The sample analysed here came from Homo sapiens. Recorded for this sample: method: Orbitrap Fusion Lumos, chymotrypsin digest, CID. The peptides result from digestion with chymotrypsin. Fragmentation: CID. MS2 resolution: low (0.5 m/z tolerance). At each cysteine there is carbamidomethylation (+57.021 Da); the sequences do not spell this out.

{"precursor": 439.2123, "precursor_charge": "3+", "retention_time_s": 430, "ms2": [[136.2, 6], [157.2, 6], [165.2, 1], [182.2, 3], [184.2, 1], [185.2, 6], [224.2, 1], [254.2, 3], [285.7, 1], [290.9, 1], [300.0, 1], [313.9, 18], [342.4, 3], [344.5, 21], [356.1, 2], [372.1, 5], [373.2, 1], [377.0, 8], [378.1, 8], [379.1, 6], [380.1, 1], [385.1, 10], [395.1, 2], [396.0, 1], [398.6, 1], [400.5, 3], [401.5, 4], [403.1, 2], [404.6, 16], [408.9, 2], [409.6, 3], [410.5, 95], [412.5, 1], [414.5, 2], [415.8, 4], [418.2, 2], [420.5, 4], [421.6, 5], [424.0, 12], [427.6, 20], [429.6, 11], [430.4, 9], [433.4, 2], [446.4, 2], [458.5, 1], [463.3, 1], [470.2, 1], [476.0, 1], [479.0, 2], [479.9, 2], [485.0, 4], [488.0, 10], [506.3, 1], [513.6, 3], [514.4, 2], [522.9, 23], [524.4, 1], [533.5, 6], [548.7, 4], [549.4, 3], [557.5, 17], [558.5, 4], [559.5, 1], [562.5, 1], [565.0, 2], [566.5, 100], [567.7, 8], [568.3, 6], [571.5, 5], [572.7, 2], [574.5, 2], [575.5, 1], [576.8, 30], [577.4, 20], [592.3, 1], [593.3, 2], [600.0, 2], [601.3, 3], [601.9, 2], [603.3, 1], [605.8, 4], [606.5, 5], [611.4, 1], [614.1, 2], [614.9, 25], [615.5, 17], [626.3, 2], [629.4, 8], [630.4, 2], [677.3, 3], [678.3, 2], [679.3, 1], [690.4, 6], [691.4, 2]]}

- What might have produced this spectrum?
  {"SPSFRDRKCY": "almost certain, 99%"}

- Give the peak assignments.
  566.5 [y_8^2], 410.5 [y_9^3], 614.9 [y_9^2], 522.9 [y_7^2], 313.9 [y_4^2], 424.0 [b_7^2], 488.0 [b_8^2], 690.4 [b_6], 157.2 [a_2], 185.2 [b_2], 182.2 [y_1], 691.4 [b_6 isotope]

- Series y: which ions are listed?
  y1, y4, y7, y8 and y9.

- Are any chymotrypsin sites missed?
  Cleavage was missed after F4, for a total of 1.

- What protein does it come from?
  CD5 antigen-like (CD5L, O43866), residues 292 to 301.